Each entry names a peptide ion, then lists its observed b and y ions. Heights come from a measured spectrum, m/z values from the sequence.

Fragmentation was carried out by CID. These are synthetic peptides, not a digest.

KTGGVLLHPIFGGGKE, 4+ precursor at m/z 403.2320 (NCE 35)
    m/z: 144.089; Int: 1 = b3^2
    m/z: 148.060; Int: 4 = y1
    m/z: 167.092; Int: 1 = y3^2
    m/z: 172.600; Int: 1 = b4^2
    m/z: 195.603; Int: 9 = y4^2
    m/z: 222.134; Int: 1 = b5^2
    m/z: 224.114; Int: 27 = y5^2
    m/z: 230.150; Int: 1 = b2
    m/z: 276.155; Int: 2 = y2
    m/z: 278.676; Int: 8 = b6^2
    m/z: 287.171; Int: 1 = b3
    m/z: 297.648; Int: 11 = y6^2
    m/z: 314.500; Int: 1 = y9^3
    m/z: 333.177; Int: 9 = y3
    m/z: 335.218; Int: 1 = b7^2
    m/z: 344.193; Int: 8 = b4
    m/z: 352.194; Int: 3 = y10^3
    m/z: 354.190; Int: 2 = y7^2
    m/z: 389.889; Int: 65 = y11^3
    m/z: 390.198; Int: 65 = y4
    m/z: 403.748; Int: 1 = b8^2
    m/z: 407.577; Int: 4 = b12^3
    m/z: 422.912; Int: 1 = y12^3
    m/z: 426.584; Int: 4 = b13^3
    m/z: 441.919; Int: 1 = y13^3
    m/z: 443.261; Int: 24 = b5
    m/z: 445.591; Int: 1 = b14^3
    m/z: 447.220; Int: 61 = y5
    m/z: 452.274; Int: 2 = b9^2
    m/z: 471.246; Int: 4 = y9^2
    m/z: 488.289; Int: 3 = b15^3
    m/z: 494.609; Int: 7 = y15^3
    m/z: 508.816; Int: 100 = b10^2
    m/z: 527.788; Int: 28 = y10^2
    m/z: 556.345; Int: 3 = b6
    m/z: 582.350; Int: 40 = b11^2
    m/z: 584.330; Int: 21 = y11^2
    m/z: 594.288; Int: 33 = y6
    m/z: 610.861; Int: 19 = b12^2
    m/z: 639.372; Int: 1 = b13^2
    m/z: 662.375; Int: 1 = y13^2
    m/z: 667.883; Int: 1 = b14^2
    m/z: 669.429; Int: 9 = b7
    m/z: 707.372; Int: 2 = y7
    m/z: 804.425; Int: 2 = y8
    m/z: 806.488; Int: 1 = b8
    m/z: 903.541; Int: 1 = b9
    m/z: 941.484; Int: 1 = y9

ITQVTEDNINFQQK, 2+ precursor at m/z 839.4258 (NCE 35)
    m/z: 275.171; Int: 6 = y2
    m/z: 343.198; Int: 5 = b3
    m/z: 403.230; Int: 18 = y3
    m/z: 442.266; Int: 15 = b4
    m/z: 503.751; Int: 1 = y8^2
    m/z: 543.314; Int: 6 = b5
    m/z: 550.298; Int: 43 = y4
    m/z: 618.796; Int: 4 = y10^2
    m/z: 664.341; Int: 94 = y5
    m/z: 668.331; Int: 1 = y11^2
    m/z: 672.356; Int: 21 = b6
    m/z: 732.360; Int: 36 = y12^2
    m/z: 777.425; Int: 20 = y6
    m/z: 782.884; Int: 9 = y13^2
    m/z: 787.383; Int: 23 = b7
    m/z: 891.468; Int: 30 = y7
    m/z: 901.426; Int: 11 = b8
    m/z: 1006.495; Int: 60 = y8
    m/z: 1014.510; Int: 55 = b9
    m/z: 1128.553; Int: 23 = b10
    m/z: 1135.538; Int: 42 = y9
    m/z: 1236.585; Int: 100 = y10
    m/z: 1275.622; Int: 39 = b11
    m/z: 1335.654; Int: 25 = y11
    m/z: 1403.680; Int: 17 = b12
    m/z: 1463.713; Int: 5 = y12
    m/z: 1531.739; Int: 15 = b13

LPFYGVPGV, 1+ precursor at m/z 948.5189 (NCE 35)
    m/z: 272.160; Int: 1 = y3
    m/z: 358.213; Int: 1 = b3
    m/z: 371.229; Int: 1 = y4
    m/z: 428.250; Int: 1 = y5
    m/z: 521.276; Int: 3 = b4
    m/z: 578.297; Int: 4 = b5
    m/z: 591.314; Int: 2 = y6
    m/z: 677.366; Int: 100 = b6
    m/z: 738.382; Int: 1 = y7
    m/z: 774.419; Int: 2 = b7
    m/z: 831.440; Int: 4 = b8
    m/z: 835.435; Int: 1 = y8

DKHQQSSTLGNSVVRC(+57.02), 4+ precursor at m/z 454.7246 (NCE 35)
    m/z: 122.568; Int: 1 = b2^2
    m/z: 168.078; Int: 1 = y2^2
    m/z: 170.420; Int: 1 = b4^3
    m/z: 179.048; Int: 4 = y1
    m/z: 191.098; Int: 1 = b3^2
    m/z: 213.107; Int: 1 = b5^3
    m/z: 217.613; Int: 3 = y3^2
    m/z: 242.117; Int: 1 = b6^3
    m/z: 244.129; Int: 1 = b2
    m/z: 255.127; Int: 1 = b4^2
    m/z: 267.147; Int: 5 = y4^2
    m/z: 271.128; Int: 1 = b7^3
    m/z: 310.663; Int: 3 = y5^2
    m/z: 319.156; Int: 1 = b5^2
    m/z: 335.150; Int: 8 = y2
    m/z: 342.505; Int: 3 = b9^3
    m/z: 362.672; Int: 1 = b6^2
    m/z: 367.684; Int: 2 = y6^2
    m/z: 381.188; Int: 2 = b3
    m/z: 399.527; Int: 3 = b11^3
    m/z: 428.537; Int: 40 = b12^3
    m/z: 434.218; Int: 100 = y3
    m/z: 452.737; Int: 1 = y8^2
    m/z: 456.712; Int: 3 = b8^2
    m/z: 461.560; Int: 59 = b13^3
    m/z: 494.583; Int: 7 = b14^3
    m/z: 503.261; Int: 4 = y9^2
    m/z: 509.247; Int: 2 = b4
    m/z: 513.254; Int: 14 = b9^2
    m/z: 524.923; Int: 2 = y14^3
    m/z: 533.286; Int: 18 = y4
    m/z: 541.765; Int: 23 = b10^2
    m/z: 546.617; Int: 8 = b15^3
    m/z: 546.777; Int: 8 = y10^2
    m/z: 567.621; Int: 9 = y15^3
    m/z: 590.293; Int: 2 = y11^2
    m/z: 598.786; Int: 16 = b11^2
    m/z: 620.318; Int: 3 = y5
    m/z: 637.305; Int: 1 = b5
    m/z: 642.302; Int: 31 = b12^2
    m/z: 654.322; Int: 1 = y12^2
    m/z: 691.837; Int: 3 = b13^2
    m/z: 718.352; Int: 1 = y13^2
    m/z: 724.337; Int: 1 = b6
    m/z: 734.361; Int: 1 = y6
    m/z: 741.371; Int: 1 = b14^2
    m/z: 791.383; Int: 1 = y7
    m/z: 811.369; Int: 1 = b7
    m/z: 819.421; Int: 1 = b15^2
    m/z: 904.467; Int: 1 = y8
    m/z: 912.417; Int: 1 = b8
    m/z: 1005.515; Int: 1 = y9
    m/z: 1025.501; Int: 1 = b9

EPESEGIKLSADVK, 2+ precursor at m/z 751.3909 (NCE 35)
    m/z: 227.103; Int: 1 = b2
    m/z: 246.181; Int: 6 = y2
    m/z: 356.145; Int: 1 = b3
    m/z: 361.208; Int: 1 = y3
    m/z: 432.245; Int: 1 = y4
    m/z: 437.274; Int: 1 = y8^2
    m/z: 443.177; Int: 1 = b4
    m/z: 465.785; Int: 1 = y9^2
    m/z: 492.256; Int: 1 = b9^2
    m/z: 519.277; Int: 2 = y5
    m/z: 530.306; Int: 1 = y10^2
    m/z: 571.290; Int: 1 = b11^2
    m/z: 572.220; Int: 1 = b5
    m/z: 573.822; Int: 3 = y11^2
    m/z: 629.241; Int: 1 = b6
    m/z: 632.361; Int: 2 = y6
    m/z: 638.343; Int: 2 = y12^2
    m/z: 678.338; Int: 1 = b13^2
    m/z: 686.870; Int: 13 = y13^2
    m/z: 742.325; Int: 100 = b7
    m/z: 760.456; Int: 2 = y7
    m/z: 870.420; Int: 1 = b8
    m/z: 873.540; Int: 1 = y8
    m/z: 930.562; Int: 3 = y9
    m/z: 983.504; Int: 1 = b9
    m/z: 1059.604; Int: 1 = y10
    m/z: 1070.536; Int: 1 = b10
    m/z: 1141.573; Int: 1 = b11
    m/z: 1146.636; Int: 1 = y11
    m/z: 1256.600; Int: 7 = b12
    m/z: 1275.679; Int: 1 = y12
    m/z: 1355.669; Int: 1 = b13

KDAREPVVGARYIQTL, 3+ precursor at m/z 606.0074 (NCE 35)
    m/z: 233.150; Int: 10 = y2
    m/z: 236.137; Int: 1 = b4^2
    m/z: 244.129; Int: 2 = b2
    m/z: 300.659; Int: 2 = b5^2
    m/z: 315.166; Int: 1 = b3
    m/z: 349.185; Int: 1 = b6^2
    m/z: 361.208; Int: 3 = y3
    m/z: 397.232; Int: 1 = y6^2
    m/z: 398.719; Int: 13 = b7^2
    m/z: 448.253; Int: 11 = b8^2
    m/z: 461.261; Int: 1 = y8^2
    m/z: 471.267; Int: 3 = b4
    m/z: 474.292; Int: 6 = y4
    m/z: 476.764; Int: 5 = b9^2
    m/z: 560.330; Int: 1 = y10^2
    m/z: 590.333; Int: 11 = b11^2
    m/z: 600.310; Int: 12 = b5
    m/z: 608.856; Int: 1 = y11^2
    m/z: 637.356; Int: 2 = y5
    m/z: 671.865; Int: 7 = b12^2
    m/z: 673.377; Int: 1 = y12^2
    m/z: 697.363; Int: 2 = b6
    m/z: 728.407; Int: 26 = b13^2
    m/z: 751.428; Int: 1 = y13^2
    m/z: 786.946; Int: 9 = y14^2
    m/z: 792.436; Int: 100 = b14^2
    m/z: 793.457; Int: 18 = y6
    m/z: 796.431; Int: 5 = b7
    m/z: 842.960; Int: 32 = b15^2
    m/z: 844.460; Int: 39 = y15^2
    m/z: 864.494; Int: 1 = y7
    m/z: 895.500; Int: 2 = b8
    m/z: 921.515; Int: 10 = y8
    m/z: 952.521; Int: 1 = b9
    m/z: 1020.584; Int: 3 = y9
    m/z: 1023.558; Int: 1 = b10
    m/z: 1119.652; Int: 1 = y10
    m/z: 1216.705; Int: 1 = y11

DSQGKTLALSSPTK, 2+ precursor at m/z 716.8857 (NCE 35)
    m/z: 248.160; Int: 2 = y2
    m/z: 331.125; Int: 3 = b3
    m/z: 345.213; Int: 18 = y3
    m/z: 352.203; Int: 1 = y7^2
    m/z: 388.146; Int: 9 = b4
    m/z: 401.209; Int: 1 = b8^2
    m/z: 432.245; Int: 17 = y4
    m/z: 459.269; Int: 1 = y9^2
    m/z: 501.267; Int: 4 = b10^2
    m/z: 516.241; Int: 4 = b5
    m/z: 519.277; Int: 24 = y5
    m/z: 523.316; Int: 3 = y10^2
    m/z: 615.856; Int: 11 = y12^2
    m/z: 617.289; Int: 12 = b6
    m/z: 632.361; Int: 32 = y6
    m/z: 659.372; Int: 100 = y13^2
    m/z: 703.398; Int: 40 = y7
    m/z: 730.373; Int: 7 = b7
    m/z: 801.410; Int: 9 = b8
    m/z: 816.483; Int: 23 = y8
    m/z: 914.494; Int: 12 = b9
    m/z: 917.530; Int: 68 = y9
    m/z: 1001.526; Int: 9 = b10
    m/z: 1045.625; Int: 11 = y10
    m/z: 1088.558; Int: 9 = b11
    m/z: 1102.647; Int: 35 = y11
    m/z: 1185.611; Int: 1 = b12
    m/z: 1230.705; Int: 1 = y12
    m/z: 1286.659; Int: 4 = b13

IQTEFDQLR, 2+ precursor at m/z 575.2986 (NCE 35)
    m/z: 175.119; Int: 2 = y1
    m/z: 242.150; Int: 23 = b2
    m/z: 266.148; Int: 1 = y4^2
    m/z: 288.203; Int: 3 = y2
    m/z: 343.198; Int: 6 = b3
    m/z: 404.203; Int: 1 = y6^2
    m/z: 416.262; Int: 5 = y3
    m/z: 472.240; Int: 5 = b4
    m/z: 518.757; Int: 7 = y8^2
    m/z: 531.289; Int: 8 = y4
    m/z: 619.309; Int: 2 = b5
    m/z: 678.357; Int: 14 = y5
    m/z: 734.336; Int: 3 = b6
    m/z: 807.400; Int: 16 = y6
    m/z: 862.394; Int: 1 = b7
    m/z: 908.447; Int: 100 = y7
    m/z: 975.478; Int: 5 = b8
    m/z: 1036.506; Int: 1 = y8

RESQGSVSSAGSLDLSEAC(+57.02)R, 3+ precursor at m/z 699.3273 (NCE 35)
    m/z: 203.597; Int: 1 = y3^2
    m/z: 251.124; Int: 1 = b4^2
    m/z: 268.118; Int: 1 = y4^2
    m/z: 286.151; Int: 2 = b2
    m/z: 311.634; Int: 1 = y5^2
    m/z: 323.151; Int: 3 = b6^2
    m/z: 335.150; Int: 23 = y2
    m/z: 368.176; Int: 3 = y6^2
    m/z: 372.685; Int: 8 = b7^2
    m/z: 373.183; Int: 5 = b3
    m/z: 406.187; Int: 38 = y3
    m/z: 416.201; Int: 6 = b8^2
    m/z: 459.717; Int: 2 = b9^2
    m/z: 482.232; Int: 5 = y8^2
    m/z: 495.236; Int: 9 = b10^2
    m/z: 501.242; Int: 6 = b4
    m/z: 523.747; Int: 8 = b11^2
    m/z: 525.748; Int: 6 = y9^2
    m/z: 535.229; Int: 67 = y4
    m/z: 554.259; Int: 9 = y10^2
    m/z: 558.263; Int: 21 = b5
    m/z: 567.263; Int: 22 = b12^2
    m/z: 589.777; Int: 5 = y11^2
    m/z: 622.261; Int: 74 = y5
    m/z: 623.805; Int: 38 = b13^2
    m/z: 633.293; Int: 9 = y12^2
    m/z: 645.295; Int: 9 = b6
    m/z: 676.809; Int: 14 = y13^2
    m/z: 681.318; Int: 100 = b14^2
    m/z: 726.343; Int: 4 = y14^2
    m/z: 735.345; Int: 26 = y6
    m/z: 737.860; Int: 48 = b15^2
    m/z: 744.363; Int: 13 = b7
    m/z: 769.859; Int: 3 = y15^2
    m/z: 781.376; Int: 39 = b16^2
    m/z: 798.370; Int: 4 = y16^2
    m/z: 831.396; Int: 11 = b8
    m/z: 845.898; Int: 76 = b17^2
    m/z: 850.372; Int: 68 = y7
    m/z: 862.399; Int: 3 = y17^2
    m/z: 881.416; Int: 69 = b18^2
    m/z: 905.915; Int: 4 = y18^2
    m/z: 918.428; Int: 7 = b9
    m/z: 961.431; Int: 50 = b19^2
    m/z: 963.456; Int: 17 = y8
    m/z: 970.437; Int: 3 = y19^2
    m/z: 989.465; Int: 9 = b10
    m/z: 1046.486; Int: 5 = b11
    m/z: 1050.488; Int: 6 = y9
    m/z: 1107.510; Int: 15 = y10
    m/z: 1133.518; Int: 3 = b12
    m/z: 1178.547; Int: 2 = y11
    m/z: 1246.602; Int: 1 = b13
    m/z: 1265.579; Int: 1 = y12
    m/z: 1352.611; Int: 1 = y13
    m/z: 1361.629; Int: 1 = b14
    m/z: 1451.679; Int: 1 = y14
    m/z: 1474.713; Int: 1 = b15

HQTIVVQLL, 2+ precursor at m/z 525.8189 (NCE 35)
    m/z: 245.186; Int: 10 = y2
    m/z: 266.125; Int: 1 = b2
    m/z: 290.166; Int: 1 = b5^2
    m/z: 339.700; Int: 3 = b6^2
    m/z: 367.172; Int: 1 = b3
    m/z: 373.245; Int: 11 = y3
    m/z: 403.730; Int: 19 = b7^2
    m/z: 460.272; Int: 100 = b8^2
    m/z: 472.313; Int: 7 = y4
    m/z: 480.257; Int: 3 = b4
    m/z: 571.381; Int: 3 = y5
    m/z: 579.325; Int: 11 = b5
    m/z: 678.393; Int: 17 = b6
    m/z: 684.465; Int: 1 = y6
    m/z: 785.513; Int: 1 = y7
    m/z: 806.452; Int: 30 = b7
    m/z: 913.572; Int: 1 = y8
    m/z: 919.536; Int: 3 = b8

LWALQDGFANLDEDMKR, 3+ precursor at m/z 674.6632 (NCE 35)
    m/z: 275.144; Int: 1 = y4^2
    m/z: 300.171; Int: 13 = b2
    m/z: 303.214; Int: 1 = y2
    m/z: 339.666; Int: 1 = y5^2
    m/z: 371.208; Int: 6 = b3
    m/z: 397.179; Int: 1 = y6^2
    m/z: 434.254; Int: 1 = y3
    m/z: 453.721; Int: 1 = y7^2
    m/z: 484.292; Int: 2 = b4
    m/z: 546.261; Int: 1 = y9^2
    m/z: 549.281; Int: 1 = y4
    m/z: 612.350; Int: 1 = b5
    m/z: 648.306; Int: 6 = y11^2
    m/z: 678.324; Int: 1 = y5
    m/z: 705.820; Int: 6 = y12^2
    m/z: 727.377; Int: 1 = b6
    m/z: 769.849; Int: 9 = y13^2
    m/z: 784.399; Int: 1 = b7
    m/z: 793.351; Int: 1 = y6
    m/z: 826.391; Int: 18 = y14^2
    m/z: 861.909; Int: 100 = y15^2
    m/z: 906.435; Int: 1 = y7
    m/z: 931.467; Int: 1 = b8
    m/z: 954.949; Int: 5 = y16^2
    m/z: 1002.504; Int: 1 = b9
    m/z: 1020.478; Int: 1 = y8
    m/z: 1091.515; Int: 1 = y9
    m/z: 1116.547; Int: 1 = b10
    m/z: 1229.631; Int: 1 = b11
    m/z: 1295.605; Int: 1 = y11
    m/z: 1344.658; Int: 1 = b12
    m/z: 1651.774; Int: 1 = y14